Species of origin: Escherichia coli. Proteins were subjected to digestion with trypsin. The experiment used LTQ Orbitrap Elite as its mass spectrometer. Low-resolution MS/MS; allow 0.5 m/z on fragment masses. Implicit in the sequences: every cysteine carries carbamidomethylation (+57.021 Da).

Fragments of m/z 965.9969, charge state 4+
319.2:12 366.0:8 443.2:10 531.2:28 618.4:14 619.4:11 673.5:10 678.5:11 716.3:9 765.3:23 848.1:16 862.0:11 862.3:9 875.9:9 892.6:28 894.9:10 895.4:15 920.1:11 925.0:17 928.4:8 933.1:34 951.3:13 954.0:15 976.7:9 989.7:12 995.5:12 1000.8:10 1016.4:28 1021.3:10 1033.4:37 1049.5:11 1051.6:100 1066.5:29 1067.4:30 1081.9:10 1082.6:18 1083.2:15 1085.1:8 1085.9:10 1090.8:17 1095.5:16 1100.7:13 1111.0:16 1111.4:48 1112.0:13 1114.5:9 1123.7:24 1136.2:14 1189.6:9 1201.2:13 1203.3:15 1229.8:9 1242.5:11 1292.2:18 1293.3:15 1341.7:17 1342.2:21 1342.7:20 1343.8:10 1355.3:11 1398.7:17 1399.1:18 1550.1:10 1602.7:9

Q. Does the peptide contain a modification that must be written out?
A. No modification to report.

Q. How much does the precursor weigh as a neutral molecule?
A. 3859.958 Da, from (m/z − 1.00728) × 4.

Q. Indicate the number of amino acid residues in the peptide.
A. 35 amino acid residues.

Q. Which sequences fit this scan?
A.
  LFDDAGLILVDFKLEFGLYKGEVVLGDEFSPDGSR (prob. 0.99)

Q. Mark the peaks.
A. y3 at 319.2, y5 at 531.2, y6 at 618.4, y7 at 765.3, y10 at 1066.5, y17^2 at 928.4, y30^3 at 1100.7, b19^2 at 1085.9, b23^2 at 1292.2, b23^3 at 862.0, b24^2 at 1342.2, b25^2 at 1398.7, b30^3 at 1111.0, b34^3 at 1229.8, y29^3 or b29^3 at 1081.9

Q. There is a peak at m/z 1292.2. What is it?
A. Peak m/z 1292.2 -> b23^2: the first 23 residues (LFDDAGLILVDFKLEFGLYKGEV), charge 2+.